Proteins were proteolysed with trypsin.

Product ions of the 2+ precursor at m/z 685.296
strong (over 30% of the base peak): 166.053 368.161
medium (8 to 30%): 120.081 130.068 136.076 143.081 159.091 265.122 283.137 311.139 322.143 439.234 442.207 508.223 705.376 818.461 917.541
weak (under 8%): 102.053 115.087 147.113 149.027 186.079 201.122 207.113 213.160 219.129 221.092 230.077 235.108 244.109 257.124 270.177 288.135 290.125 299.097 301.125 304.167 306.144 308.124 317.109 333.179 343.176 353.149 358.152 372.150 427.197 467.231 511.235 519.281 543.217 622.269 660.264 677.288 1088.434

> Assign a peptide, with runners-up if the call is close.
AANDSFAANWGVM(ox)
Posterior probability: 99%

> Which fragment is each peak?
y1 = 166.053, y2 = 265.122, y3 = 322.143, y4 = 508.223, y5 = 622.269, b2 = 143.081, b3 = 257.124, b4 = 372.150, b7 = 677.288, y1-CH4SO = 102.053, y2-CH4SO = 201.122, b7-NH3 = 660.264, b11-NH3 = 1088.434, a2 = 115.087, internal SF-CO = 207.113, internal ND = 230.077, internal SF = 235.108, internal WG = 244.109, internal SFA-H2O = 288.135, internal NDS-H2O = 299.097, internal SFA = 306.144, internal NDS = 317.109, internal WGV = 343.176, internal NWG = 358.152, Imm-F = 120.081, Imm-W = 159.091

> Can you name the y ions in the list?
y1, y2, y3, y4 and y5.

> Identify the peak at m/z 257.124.
The peak at m/z 257.124 is the ion b3, which here means the first 3 residues (AAN), charge 1+.

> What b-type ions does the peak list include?
b2, b3, b4 and b7.